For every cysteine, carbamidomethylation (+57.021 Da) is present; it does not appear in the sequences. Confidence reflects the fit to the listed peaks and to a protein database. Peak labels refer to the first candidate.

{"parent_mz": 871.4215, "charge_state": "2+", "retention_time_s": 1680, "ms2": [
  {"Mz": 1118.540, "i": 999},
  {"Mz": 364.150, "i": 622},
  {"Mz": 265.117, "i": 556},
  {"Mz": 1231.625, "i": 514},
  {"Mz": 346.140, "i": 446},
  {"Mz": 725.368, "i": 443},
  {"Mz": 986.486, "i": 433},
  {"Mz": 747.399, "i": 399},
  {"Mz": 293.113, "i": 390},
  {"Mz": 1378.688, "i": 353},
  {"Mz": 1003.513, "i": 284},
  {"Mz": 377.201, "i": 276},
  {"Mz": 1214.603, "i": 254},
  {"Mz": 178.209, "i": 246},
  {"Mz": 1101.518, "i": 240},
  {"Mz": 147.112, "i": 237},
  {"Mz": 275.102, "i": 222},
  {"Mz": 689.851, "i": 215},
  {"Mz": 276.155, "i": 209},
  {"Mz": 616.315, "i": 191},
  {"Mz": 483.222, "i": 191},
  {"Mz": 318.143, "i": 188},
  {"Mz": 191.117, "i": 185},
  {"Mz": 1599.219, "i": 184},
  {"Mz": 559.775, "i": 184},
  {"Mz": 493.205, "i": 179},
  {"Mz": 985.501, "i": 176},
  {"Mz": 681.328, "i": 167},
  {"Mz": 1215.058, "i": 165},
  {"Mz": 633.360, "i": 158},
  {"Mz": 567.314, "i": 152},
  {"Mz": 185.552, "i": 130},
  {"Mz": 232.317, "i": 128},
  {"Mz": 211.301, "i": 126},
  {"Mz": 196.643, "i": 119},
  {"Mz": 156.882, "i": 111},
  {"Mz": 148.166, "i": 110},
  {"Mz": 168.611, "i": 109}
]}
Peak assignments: y9 (1118.540), b3 (364.150), a2 (265.117), y10 (1231.625), b3-H2O (346.140), y12^2+ (725.368), y8-NH3 (986.486), y6 (747.399), b2 (293.113), y11 (1378.688), y8 (1003.513), y3 (377.201), y10-NH3 (1214.603), y9-NH3 (1101.518), y1 (147.112), b2-H2O (275.102), y11^2+ (689.851), y2 (276.155), y10^2+ (616.315), y9^2+ (559.775), b4-H2O (493.205), y8-H2O (985.501), y5 (633.360)
Possible peptides:
  EYAFLDQQNKQTEK [0.99]
PTMs: none; Calculated mass: 1740.8319 Da; Precursor error: -2.0 ppm; Intensity explained: 78%; Bonds covered: 10 of 13; Neutral mass: 1740.828 Da; Stretches of unproven order: E1-Y2, K10-Q11

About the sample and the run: Species of origin: Flavobacterium johnsoniae UW101. Experimental condition: strain: UW101; extract: SDS-PAGE gel bands, trypsin digest. Enzyme used for proteolysis: trypsin. Which instrument? Orbitrap Fusion Lumos.